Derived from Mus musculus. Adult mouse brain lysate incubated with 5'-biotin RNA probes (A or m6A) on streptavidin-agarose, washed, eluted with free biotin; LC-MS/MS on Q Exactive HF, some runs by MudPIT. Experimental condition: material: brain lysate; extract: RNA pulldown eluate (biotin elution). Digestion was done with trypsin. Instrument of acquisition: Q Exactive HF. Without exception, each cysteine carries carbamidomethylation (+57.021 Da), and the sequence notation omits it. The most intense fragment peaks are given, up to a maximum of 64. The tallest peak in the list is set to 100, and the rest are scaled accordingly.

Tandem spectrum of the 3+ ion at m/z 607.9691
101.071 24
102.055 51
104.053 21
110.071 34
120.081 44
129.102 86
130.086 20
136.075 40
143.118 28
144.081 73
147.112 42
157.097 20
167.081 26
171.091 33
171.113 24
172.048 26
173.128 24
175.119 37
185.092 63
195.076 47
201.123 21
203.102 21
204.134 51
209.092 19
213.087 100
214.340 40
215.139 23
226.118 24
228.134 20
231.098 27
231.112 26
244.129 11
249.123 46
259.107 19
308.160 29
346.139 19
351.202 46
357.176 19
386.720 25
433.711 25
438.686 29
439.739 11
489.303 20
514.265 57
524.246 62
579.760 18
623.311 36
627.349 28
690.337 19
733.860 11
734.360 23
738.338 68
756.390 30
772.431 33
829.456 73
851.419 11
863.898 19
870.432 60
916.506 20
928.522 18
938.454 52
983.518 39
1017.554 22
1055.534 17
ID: QFASQANM[Oxidation]VGPWIQTK
Probability: 90%
PTMs: oxidation on M8; Calculated monoisotopic mass: 1820.8880 Da; Matched intensity: 20%; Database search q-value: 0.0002; Measured neutral mass: 1820.885 Da; Order not shown by the fragments: Q1-M8, P11-W12, I13-T15
Fragment annotation: 129.10 (y1-H2O) | 829.46 (y7) | 120.08 (immonium F) | 147.11 (y1) | 772.43 (y6) | 386.72 (y6^2+) | 101.07 (a1) | 104.05 (immonium M) | 130.09 (y1-NH3) | 489.30 (y4) | 259.11 (b2-NH3) | 928.52 (y8)
Looks chimeric with: EFSIDVGYER, 2+, precursor 607.79. Ions: 175.12 (y1) | 524.25 (y4) | 623.31 (y5) | 738.34 (y6) | 851.42 (y7) | 938.45 (y8)